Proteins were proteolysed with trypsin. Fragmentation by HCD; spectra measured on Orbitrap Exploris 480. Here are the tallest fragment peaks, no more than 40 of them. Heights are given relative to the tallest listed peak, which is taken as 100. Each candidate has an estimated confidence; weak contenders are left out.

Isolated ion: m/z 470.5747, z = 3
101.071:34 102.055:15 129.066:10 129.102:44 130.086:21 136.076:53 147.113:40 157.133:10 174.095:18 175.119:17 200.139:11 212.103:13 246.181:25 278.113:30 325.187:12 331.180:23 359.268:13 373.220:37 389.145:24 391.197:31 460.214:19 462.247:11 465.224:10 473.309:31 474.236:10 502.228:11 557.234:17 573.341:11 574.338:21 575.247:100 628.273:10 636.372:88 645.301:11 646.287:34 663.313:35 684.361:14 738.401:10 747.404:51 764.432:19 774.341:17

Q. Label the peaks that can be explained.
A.
147.11	y1
246.18	y2
359.27	y3
473.31	y4
636.37	y5
764.43	y6
200.14	b2
331.18	b3
575.25	b5
646.29	b6
774.34	b7
129.10	y1-H2O
130.09	y1-NH3
747.40	y6-NH3
557.23	b5-H2O
628.27	b6-H2O
278.11	internal YN
391.20	internal YNL
101.07	Imm-Q
102.06	Imm-E
136.08	Imm-Y

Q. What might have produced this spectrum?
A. KAMEDAQYNLVK
Posterior probability: 99%

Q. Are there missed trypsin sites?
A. Yes, 1; the enzyme did not cut after K1.

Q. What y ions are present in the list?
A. y1, y2, y3, y4, y5 and y6.

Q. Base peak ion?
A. m/z 575.247 is due to b5, that is, the first 5 residues (KAMED), charge 1+.

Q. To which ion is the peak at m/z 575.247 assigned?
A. m/z 575.247 is due to b5, that is, the first 5 residues (KAMED), charge 1+.